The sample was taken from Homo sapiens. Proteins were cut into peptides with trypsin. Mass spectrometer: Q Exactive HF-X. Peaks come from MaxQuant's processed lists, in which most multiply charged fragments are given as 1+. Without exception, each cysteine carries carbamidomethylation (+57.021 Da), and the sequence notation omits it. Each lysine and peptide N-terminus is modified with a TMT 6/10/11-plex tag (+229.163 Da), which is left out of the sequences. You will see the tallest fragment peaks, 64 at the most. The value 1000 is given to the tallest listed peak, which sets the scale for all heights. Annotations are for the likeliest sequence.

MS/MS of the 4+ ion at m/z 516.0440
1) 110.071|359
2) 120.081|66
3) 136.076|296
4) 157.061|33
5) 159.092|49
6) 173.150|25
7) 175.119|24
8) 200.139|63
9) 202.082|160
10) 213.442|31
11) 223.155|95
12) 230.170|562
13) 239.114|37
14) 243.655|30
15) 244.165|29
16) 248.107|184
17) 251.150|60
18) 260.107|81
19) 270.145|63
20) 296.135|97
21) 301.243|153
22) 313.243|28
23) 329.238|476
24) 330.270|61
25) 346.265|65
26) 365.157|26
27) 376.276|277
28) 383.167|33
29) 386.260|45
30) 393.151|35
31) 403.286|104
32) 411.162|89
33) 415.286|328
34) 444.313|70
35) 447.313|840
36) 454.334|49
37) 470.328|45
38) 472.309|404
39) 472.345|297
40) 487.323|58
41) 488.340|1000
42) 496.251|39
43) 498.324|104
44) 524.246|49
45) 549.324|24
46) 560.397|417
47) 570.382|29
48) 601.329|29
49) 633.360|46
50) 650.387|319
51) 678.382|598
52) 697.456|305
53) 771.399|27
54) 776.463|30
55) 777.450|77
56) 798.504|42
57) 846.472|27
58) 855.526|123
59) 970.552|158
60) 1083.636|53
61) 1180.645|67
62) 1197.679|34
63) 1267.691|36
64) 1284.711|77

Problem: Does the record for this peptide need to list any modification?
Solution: Modifications to report: none.

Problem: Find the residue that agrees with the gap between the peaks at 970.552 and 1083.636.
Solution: Gap: 113.084 | Match: leucine or isoleucine (L/I) | Residue mass: 113.084

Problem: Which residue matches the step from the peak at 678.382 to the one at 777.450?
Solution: For a gap of 99.068, the match is valine (V), with residue mass 99.068.

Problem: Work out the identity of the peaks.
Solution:
  376.276 y_1
  447.313 y_2
  560.397 y_3
  697.456 y_4
  798.504 y_5
  855.526 y_6
  970.552 y_7
  1083.636 y_8
  1197.679 y_9
  1284.711 y_10
  329.238 b_1
  678.382 b_3
  777.450 b_4
  1180.645 y_9-NH3
  1267.691 y_10-NH3
  846.472 b_5-H2O
  301.243 a_1
  487.323 a_2
  650.387 a_3
  202.082 int SN
  223.155 int HI-CO
  239.114 int TH
  251.150 int HI
  296.135 int GTH
  411.162 int DGTH
  110.071 immonium H
  136.076 immonium Y
  159.092 immonium W
  230.170 tag ion

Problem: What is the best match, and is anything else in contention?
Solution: VWYVSNIDGTHIAK, probability 0.99

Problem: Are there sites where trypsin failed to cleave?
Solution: Count: 0.